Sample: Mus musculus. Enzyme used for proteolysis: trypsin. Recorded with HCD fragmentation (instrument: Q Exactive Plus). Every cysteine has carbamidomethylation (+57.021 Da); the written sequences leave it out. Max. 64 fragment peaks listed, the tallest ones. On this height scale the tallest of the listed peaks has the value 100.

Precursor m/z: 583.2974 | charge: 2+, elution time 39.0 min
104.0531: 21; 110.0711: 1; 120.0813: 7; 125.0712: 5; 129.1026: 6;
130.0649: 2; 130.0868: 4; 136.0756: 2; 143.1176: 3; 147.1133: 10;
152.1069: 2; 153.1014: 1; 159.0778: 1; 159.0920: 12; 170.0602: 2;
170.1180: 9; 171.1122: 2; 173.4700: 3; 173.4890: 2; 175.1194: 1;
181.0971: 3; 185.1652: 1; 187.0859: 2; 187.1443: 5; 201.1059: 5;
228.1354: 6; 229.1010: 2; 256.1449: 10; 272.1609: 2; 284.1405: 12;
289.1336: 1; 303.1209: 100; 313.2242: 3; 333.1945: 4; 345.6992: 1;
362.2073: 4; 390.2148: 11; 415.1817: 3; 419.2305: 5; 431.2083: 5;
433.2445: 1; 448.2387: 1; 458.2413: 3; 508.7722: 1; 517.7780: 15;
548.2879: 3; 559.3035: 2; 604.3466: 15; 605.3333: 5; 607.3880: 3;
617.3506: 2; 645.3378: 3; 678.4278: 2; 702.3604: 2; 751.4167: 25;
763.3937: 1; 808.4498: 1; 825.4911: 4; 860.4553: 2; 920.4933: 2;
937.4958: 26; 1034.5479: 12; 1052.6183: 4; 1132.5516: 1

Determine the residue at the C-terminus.
Lysine [K].

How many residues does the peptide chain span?
Residues: 8.

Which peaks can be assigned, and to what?
147.1133 (y1) | 333.1945 (y2) | 390.2148 (y3) | 604.3466 (y4) | 751.4167 (y5) | 937.4958 (y6) | 1034.5479 (y7) | 517.7780 (y7^2) | 229.1010 (b2) | 415.1817 (b3) | 129.1026 (y1-18) | 130.0868 (y1-17) | 201.1059 (a2) | 256.1449 (internal PW-28) | 272.1609 (internal K(hib)G) | 284.1405 (internal PW) | 362.2073 (internal FK(hib)) | 419.2305 (internal FK(hib)G) | 431.2083 (internal PWF) | 458.2413 (internal K(hib)GW) | 548.2879 (internal WFK(hib)) | 645.3378 (internal PWFK(hib)) | 702.3604 (internal PWFK(hib)G) | 104.0531 (Imm-M) | 120.0813 (Imm-F) | 159.0920 (Imm-W)

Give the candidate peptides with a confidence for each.
MPWFK(hib)GWK [0.90]

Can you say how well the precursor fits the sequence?
The calculated m/z equals 583.2968; accordingly, the error equals +1.1 ppm.

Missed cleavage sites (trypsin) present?
Missed sites: 0.

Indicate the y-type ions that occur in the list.
y1, y2, y3, y4, y5, y6 and y7.